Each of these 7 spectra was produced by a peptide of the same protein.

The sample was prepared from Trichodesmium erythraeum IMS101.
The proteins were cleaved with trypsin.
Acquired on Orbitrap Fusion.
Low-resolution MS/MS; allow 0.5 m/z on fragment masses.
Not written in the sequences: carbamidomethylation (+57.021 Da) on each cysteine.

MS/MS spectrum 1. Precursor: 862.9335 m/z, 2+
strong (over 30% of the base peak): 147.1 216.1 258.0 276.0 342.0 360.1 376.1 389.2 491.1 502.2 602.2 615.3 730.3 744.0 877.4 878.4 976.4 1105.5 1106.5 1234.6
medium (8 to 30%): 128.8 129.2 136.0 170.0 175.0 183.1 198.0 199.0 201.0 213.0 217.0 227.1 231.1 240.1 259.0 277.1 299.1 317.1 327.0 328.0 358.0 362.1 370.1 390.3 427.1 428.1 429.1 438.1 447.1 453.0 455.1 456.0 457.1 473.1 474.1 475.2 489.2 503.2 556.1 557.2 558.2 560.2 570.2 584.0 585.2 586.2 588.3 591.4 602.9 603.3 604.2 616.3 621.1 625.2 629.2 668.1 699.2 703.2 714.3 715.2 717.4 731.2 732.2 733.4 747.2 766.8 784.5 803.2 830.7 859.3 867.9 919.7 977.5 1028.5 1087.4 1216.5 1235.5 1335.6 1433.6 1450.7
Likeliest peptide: SSTNTEEVFDILIEK
Reliability: confident, 99%
Peak assignments: y(3) = 389.2, y(4) = 502.2, y(5) = 615.3, y(6) = 730.3, y(7) = 877.4, y(8) = 976.4, y(9) = 1105.5, y(10) = 1234.6, y(11) = 1335.6, b(2) = 175.0, b(5) = 491.1, b(3)-H2O = 258.0, b(5)-H2O = 473.1, b(5)-NH3 = 474.1, b(6)-H2O = 602.2, a(4) = 362.1, y(1) or a(2) = 147.1, y(2) or b(3) = 276.0, y(3) isotope = 390.3, y(4) isotope = 503.2, y(5) isotope = 616.3, y(7) isotope = 878.4, y(8) isotope = 977.5, y(9) isotope = 1106.5, y(10) isotope = 1235.5

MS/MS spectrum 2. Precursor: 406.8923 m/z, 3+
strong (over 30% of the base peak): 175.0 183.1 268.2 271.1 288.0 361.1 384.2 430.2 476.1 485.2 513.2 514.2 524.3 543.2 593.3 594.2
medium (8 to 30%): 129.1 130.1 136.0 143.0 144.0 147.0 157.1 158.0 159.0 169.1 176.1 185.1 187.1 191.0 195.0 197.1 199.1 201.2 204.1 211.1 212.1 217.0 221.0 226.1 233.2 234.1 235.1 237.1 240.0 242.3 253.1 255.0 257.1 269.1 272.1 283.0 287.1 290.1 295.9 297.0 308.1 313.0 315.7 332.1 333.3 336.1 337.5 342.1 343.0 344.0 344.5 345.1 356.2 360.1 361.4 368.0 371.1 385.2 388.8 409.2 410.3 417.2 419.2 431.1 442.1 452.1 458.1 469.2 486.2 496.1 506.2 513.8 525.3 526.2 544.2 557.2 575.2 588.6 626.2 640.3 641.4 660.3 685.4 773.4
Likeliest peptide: RLNEISSMIR
Reliability: confident, 99%
Peak assignments: y(1) = 175.0, y(2) = 288.0, y(3) = 419.2, y(4) = 506.2, y(5) = 593.3, b(3) = 384.2, b(4) = 513.2, y(1)-H2O = 157.1, b(2)-NH3 = 253.1, a(1) = 129.1, a(3) = 356.2, y(5) isotope = 594.2

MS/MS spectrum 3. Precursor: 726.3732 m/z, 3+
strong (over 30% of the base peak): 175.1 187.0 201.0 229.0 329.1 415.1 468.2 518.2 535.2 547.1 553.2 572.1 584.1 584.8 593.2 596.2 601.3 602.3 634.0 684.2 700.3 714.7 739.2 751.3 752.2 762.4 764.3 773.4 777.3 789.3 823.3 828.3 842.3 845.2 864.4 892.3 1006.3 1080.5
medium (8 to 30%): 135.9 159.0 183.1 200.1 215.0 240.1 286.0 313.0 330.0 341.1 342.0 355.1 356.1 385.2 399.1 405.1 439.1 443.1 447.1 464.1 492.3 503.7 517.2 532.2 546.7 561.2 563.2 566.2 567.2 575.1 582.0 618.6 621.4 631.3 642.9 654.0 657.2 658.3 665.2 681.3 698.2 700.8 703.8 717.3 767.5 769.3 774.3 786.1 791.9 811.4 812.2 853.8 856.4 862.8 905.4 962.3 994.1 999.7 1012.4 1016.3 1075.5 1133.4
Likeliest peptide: QAEAIANAFQQIQVM(+15.99)ANSVK
Reliability: confident, 99%
Peak assignments: y(4) = 447.1, y(5) = 518.2, y(6) = 665.2, y(7) = 764.3, y(8) = 892.3, y(10) = 1133.4, y(11)++ = 631.3, b(2) = 200.1, b(3) = 329.1, b(6) = 584.1, b(8) = 769.3, b(2)-NH3 = 183.1, b(7)-NH3 = 681.3, y(10)++ or b(6)-NH3 = 567.2

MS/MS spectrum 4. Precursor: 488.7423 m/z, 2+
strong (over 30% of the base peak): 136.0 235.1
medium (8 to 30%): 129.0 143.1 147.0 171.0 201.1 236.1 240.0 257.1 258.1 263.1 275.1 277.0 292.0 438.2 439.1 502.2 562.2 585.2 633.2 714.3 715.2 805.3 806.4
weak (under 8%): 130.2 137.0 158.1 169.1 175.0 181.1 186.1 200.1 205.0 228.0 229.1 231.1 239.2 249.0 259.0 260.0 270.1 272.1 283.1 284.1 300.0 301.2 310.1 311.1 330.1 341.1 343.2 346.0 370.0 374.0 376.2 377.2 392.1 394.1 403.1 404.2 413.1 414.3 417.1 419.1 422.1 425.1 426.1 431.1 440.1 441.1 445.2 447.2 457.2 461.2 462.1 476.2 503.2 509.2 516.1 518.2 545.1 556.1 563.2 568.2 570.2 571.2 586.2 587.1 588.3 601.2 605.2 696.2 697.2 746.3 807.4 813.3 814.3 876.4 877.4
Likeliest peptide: YVEFYQK
Reliability: confident, 99%
Peak assignments: y(1) = 147.0, y(2) = 275.1, y(3) = 438.2, y(4) = 585.2, y(5) = 714.3, b(2) = 263.1, b(3) = 392.1, y(1)-H2O = 129.0, y(2)-H2O = 257.1, y(2)-NH3 = 258.1, y(4)-NH3 = 568.2, y(5)-H2O = 696.2, b(3)-H2O = 374.0, a(2) = 235.1, y(4) isotope = 586.2, y(5) isotope = 715.2

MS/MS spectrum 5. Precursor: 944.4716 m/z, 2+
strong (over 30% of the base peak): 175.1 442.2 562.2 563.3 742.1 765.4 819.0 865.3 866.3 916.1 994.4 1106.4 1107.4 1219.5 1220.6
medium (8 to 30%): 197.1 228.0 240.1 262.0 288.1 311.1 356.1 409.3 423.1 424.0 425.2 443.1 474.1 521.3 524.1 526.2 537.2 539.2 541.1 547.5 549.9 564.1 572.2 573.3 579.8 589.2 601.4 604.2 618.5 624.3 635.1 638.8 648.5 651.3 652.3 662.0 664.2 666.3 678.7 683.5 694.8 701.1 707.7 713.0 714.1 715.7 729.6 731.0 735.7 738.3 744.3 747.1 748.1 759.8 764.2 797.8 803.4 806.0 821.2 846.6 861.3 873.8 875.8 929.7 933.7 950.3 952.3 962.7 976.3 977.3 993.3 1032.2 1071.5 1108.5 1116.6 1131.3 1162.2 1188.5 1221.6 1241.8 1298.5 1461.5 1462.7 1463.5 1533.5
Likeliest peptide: VQQANQILQTSDAAMNR
Reliability: confident, 99%
Peak assignments: y(1) = 175.1, y(5) = 562.2, y(7) = 764.2, y(8) = 865.3, y(9) = 993.3, y(10) = 1106.4, y(11) = 1219.5, y(13) = 1461.5, b(2) = 228.0, b(3) = 356.1, b(5) = 541.1, y(4)-NH3 = 474.1, y(9)-NH3 = 976.3, b(4)-H2O = 409.3, b(5)-NH3 = 524.1, b(6)-H2O = 651.3, b(6)-NH3 = 652.3, b(7)-NH3 = 765.4, y(5) isotope = 563.3, y(8) isotope = 866.3, y(9)-NH3 isotope = 977.3, y(11) isotope = 1220.6, y(13) isotope = 1462.7

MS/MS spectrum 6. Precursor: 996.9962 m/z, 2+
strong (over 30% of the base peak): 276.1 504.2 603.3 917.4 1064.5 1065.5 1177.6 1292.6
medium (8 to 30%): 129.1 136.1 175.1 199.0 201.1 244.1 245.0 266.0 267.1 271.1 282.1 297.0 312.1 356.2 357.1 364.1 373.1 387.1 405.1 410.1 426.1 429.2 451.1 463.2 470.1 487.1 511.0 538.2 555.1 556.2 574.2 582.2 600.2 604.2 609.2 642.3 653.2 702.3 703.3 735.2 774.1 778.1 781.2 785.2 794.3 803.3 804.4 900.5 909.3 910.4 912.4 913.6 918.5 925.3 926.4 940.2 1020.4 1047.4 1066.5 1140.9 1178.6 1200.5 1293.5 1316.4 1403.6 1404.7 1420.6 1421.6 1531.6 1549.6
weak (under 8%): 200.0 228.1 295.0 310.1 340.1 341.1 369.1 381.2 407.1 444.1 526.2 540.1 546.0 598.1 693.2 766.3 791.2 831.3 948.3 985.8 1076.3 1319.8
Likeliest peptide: ESLNEQDIFNTVVVETR
Reliability: confident, 99%
Peak assignments: y(1) = 175.1, y(2) = 276.1, y(3) = 405.1, y(4) = 504.2, y(5) = 603.3, y(6) = 702.3, y(7) = 803.3, y(8) = 917.4, y(9) = 1064.5, y(10) = 1177.6, y(11) = 1292.6, y(12) = 1420.6, y(13) = 1549.6, b(4) = 444.1, b(9) = 1076.3, y(3)-H2O = 387.1, y(9)-NH3 = 1047.4, y(13)-H2O++ = 766.3, b(2)-H2O = 199.0, b(3)-H2O = 312.1, b(4)-H2O = 426.1, b(8)-NH3 = 912.4, y(5) isotope = 604.2, y(7) isotope = 804.4, b(8)-NH3 isotope = 913.6, y(8) isotope = 918.5, y(9) isotope = 1065.5, y(10) isotope = 1178.6, y(11) isotope = 1293.5, y(12) isotope = 1421.6

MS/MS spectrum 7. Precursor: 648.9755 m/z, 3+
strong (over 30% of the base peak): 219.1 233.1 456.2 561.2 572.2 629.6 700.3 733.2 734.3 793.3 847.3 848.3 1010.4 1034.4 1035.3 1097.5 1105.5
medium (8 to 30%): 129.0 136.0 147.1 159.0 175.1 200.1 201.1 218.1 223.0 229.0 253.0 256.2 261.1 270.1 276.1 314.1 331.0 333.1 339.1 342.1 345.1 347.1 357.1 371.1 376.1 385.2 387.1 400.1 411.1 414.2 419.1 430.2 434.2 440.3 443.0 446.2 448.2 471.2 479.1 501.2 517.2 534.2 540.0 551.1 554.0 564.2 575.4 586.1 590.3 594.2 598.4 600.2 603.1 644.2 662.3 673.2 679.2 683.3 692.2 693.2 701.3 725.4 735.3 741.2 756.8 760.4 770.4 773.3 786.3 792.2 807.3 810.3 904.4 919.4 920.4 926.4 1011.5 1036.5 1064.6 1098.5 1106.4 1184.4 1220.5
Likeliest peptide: VFNNLHDPSQTMIDDAK
Reliability: confident, 99%
Peak assignments: y(1) = 147.1, y(2) = 218.1, y(3) = 333.1, y(4) = 448.2, y(5) = 561.2, y(6) = 692.2, y(7) = 793.3, y(10) = 1105.5, y(11) = 1220.5, y(12)++ = 679.2, b(6) = 725.4, y(2)-H2O = 200.1, y(2)-NH3 = 201.1, y(4)-H2O = 430.2, b(2)-H2O = 229.0, a(2) = 219.1, y(10) isotope = 1106.4

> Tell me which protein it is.
Methyl-accepting chemotaxis sensory transducer with GAF sensor (Tery_0715, Q118C6).

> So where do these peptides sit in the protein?
YVEFYQK (180-186), SSTNTEEVFDILIEK (461-475), RLNEISSMIR (622-631), ESLNEQDIFNTVVVETR (632-648), VFNNLHDPSQTMIDDAK (706-722), QAEAIANAFQQIQVMANSVK (1065-1084), VQQANQILQTSDAAMNR (1097-1113).

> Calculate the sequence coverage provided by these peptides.
They cover 8% of the protein, 103 of its 1313 residues.